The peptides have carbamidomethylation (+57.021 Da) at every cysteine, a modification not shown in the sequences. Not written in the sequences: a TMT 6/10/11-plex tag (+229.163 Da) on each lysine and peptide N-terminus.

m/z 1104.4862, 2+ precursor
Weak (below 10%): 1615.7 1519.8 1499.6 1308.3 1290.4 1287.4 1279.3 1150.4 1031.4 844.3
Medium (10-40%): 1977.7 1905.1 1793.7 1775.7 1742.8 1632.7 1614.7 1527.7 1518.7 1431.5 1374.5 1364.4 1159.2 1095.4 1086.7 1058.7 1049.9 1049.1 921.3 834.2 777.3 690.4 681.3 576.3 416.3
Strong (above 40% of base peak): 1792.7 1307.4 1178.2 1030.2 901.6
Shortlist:
1. WCNSGSQEEGYSQYQR: 99%
Precursor mass error: +1.7 ppm; Source protein: THO complex subunit 7 (THOC7, Q6I9Y2); Observed mass: 2206.958 Da; Residues the ladder does not order: Y14-R16
Matched peaks: 416.3 [b1], 576.3 [b2], 681.3 [y5], 690.4 [b3], 777.3 [b4], 834.2 [b5], 844.3 [y6], 901.6 [y7], 921.3 [b6], 1030.2 [y8], 1049.1 [b7], 1095.4 [precursor-H2O 2+], 1150.4 [a8], 1159.2 [y9], 1178.2 [b8], 1279.3 [a9], 1287.4 [y10], 1290.4 [b9-NH3], 1307.4 [b9], 1308.3 [b9 iso1], 1364.4 [b10], 1374.5 [y11], 1431.5 [y12], 1499.6 [a11], 1518.7 [y13], 1519.8 [y13 iso1], 1527.7 [b11], 1614.7 [b12], 1615.7 [b12 iso1], 1632.7 [y14], 1742.8 [b13], 1775.7 [y15-NH3], 1792.7 [y15], 1793.7 [y15 iso1]

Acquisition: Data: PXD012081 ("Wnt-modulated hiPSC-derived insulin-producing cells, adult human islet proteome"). The sample was taken from Homo sapiens. The sample: run type: fraction series; material: hiPSC-derived pancreatic endocrine cells and adult pancreatic islets (mixed in TMT pool); extract: basic pH reversed-phase peptide fraction. The sample was digested using trypsin. Acquired on Orbitrap Fusion with CID. Expect fragment mass errors of up to 0.5 m/z.